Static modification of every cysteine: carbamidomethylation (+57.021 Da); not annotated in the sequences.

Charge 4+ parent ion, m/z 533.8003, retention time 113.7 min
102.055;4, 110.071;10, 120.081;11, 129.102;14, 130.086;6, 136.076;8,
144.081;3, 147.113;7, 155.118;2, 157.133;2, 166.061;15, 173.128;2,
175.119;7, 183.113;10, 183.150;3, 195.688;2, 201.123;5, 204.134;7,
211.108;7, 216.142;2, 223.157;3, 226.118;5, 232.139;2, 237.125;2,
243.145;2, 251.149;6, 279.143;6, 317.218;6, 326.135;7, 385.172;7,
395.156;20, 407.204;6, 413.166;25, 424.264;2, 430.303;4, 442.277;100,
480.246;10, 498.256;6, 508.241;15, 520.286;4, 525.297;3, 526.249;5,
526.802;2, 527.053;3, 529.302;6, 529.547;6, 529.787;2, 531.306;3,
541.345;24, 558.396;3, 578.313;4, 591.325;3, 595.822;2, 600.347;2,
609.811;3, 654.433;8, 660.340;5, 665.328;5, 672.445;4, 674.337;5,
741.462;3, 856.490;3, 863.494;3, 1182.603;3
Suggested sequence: [Formyl]-HLQLAIRNDEELNKLLGK (high, 85%)
Modifications: formylation on the N-terminus
Formula: C93H158N28O29
Calculated mass: 2131.1750 Da
Mass error: -1.3 ppm
Explained intensity: 28%
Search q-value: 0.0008
Neutral mass: 2131.172 Da
Order not shown by the fragments: I6-E10
Annotation:
y_1+: 147.113
y_2+: 204.134
y_3+: 317.218
y_4+: 430.303
y_5+: 558.396
y_6+: 672.445
y_15++: 863.494
b_1+: 166.061
b_2+: 279.143
b_3+: 407.204
b_4+: 520.286
b_5+: 591.325
b_10++: 609.811
b_11++: 674.337
y_1-H2O+: 129.102
y_1-NH3+: 130.086
b_11-H2O++: 665.328
a_2+: 251.149
precursor-H2O++++: 529.302
precursor-NH3++++: 529.547
imm. E: 102.055
imm. H: 110.071

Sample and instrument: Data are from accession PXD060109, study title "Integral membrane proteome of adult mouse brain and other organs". Sample from Mus musculus. Sample conditions: genotype: wild type; material: forebrain; extract: integral membrane fraction (carbonate-extracted); time: adult. Proteins were digested with trypsin.